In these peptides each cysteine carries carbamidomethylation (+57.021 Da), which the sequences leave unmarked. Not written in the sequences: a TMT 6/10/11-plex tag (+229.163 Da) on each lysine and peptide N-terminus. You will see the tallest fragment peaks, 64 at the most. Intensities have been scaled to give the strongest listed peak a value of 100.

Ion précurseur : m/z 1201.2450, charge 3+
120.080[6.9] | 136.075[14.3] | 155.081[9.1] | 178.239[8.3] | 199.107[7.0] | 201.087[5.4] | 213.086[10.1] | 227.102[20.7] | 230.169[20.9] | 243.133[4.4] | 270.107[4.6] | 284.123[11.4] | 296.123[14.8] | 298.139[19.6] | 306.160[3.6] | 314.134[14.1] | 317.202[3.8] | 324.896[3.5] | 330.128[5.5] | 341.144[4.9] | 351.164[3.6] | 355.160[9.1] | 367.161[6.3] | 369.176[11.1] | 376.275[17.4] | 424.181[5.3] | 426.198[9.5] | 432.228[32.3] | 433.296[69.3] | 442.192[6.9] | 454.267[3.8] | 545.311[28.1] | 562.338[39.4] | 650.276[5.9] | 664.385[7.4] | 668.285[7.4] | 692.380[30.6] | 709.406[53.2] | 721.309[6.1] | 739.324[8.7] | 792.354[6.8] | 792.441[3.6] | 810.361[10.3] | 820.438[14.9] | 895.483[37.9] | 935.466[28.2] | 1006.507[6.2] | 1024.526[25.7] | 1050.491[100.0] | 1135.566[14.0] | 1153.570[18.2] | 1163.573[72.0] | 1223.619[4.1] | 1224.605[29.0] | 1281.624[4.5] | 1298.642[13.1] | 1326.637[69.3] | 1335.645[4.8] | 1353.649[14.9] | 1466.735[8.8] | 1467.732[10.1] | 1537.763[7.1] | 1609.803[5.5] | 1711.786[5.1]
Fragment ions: 376.275 (y1); 433.296 (y2); 562.338 (y3); 709.406 (y4); 895.483 (y5); 1024.526 (y6); 1153.570 (y7); 1224.605 (y8); 1353.649 (y9); 1466.735 (y10); 1537.763 (y11); 317.202 (b1); 432.228 (b2); 545.311 (b3); 692.380 (b4); 820.438 (b5); 935.466 (b6); 1050.491 (b7); 1163.573 (b8); 1326.637 (b9); 1135.566 (y7-H2O); 1335.645 (y9-H2O); 664.385 (a4); 792.441 (a5); 1298.642 (a9); 155.081 (internal GP); 199.107 (internal PE-CO); 201.087 (internal EA); 213.086 (internal PD); 227.102 (internal PE); 243.133 (internal LE); 284.123 (internal GPE); 296.123 (internal PDT-H2O); 298.139 (internal PEA); 314.134 (internal PDT); 330.128 (internal EAE); 355.160 (internal AGPE); 369.176 (internal PEAA); 442.192 (internal PDTAG); 120.080 (imm. F); 136.075 (imm. Y); 230.169 (cleaved tag); 1467.732 (y10 isotope)
Peptide call: SDLFQDDLYPDTAGPEAALEAEEWFEGK
Est. probability: 99%
Mass error: -1.6 ppm; Intensity explained: 88%; Bonds covered: 20 of 27

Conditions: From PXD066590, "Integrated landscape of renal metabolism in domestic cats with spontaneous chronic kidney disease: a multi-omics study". The specimen is from Felis catus. The sample: material: kidney cortex. Enzyme: trypsin. The mass spectrometer used for acquisition was Orbitrap Fusion Lumos.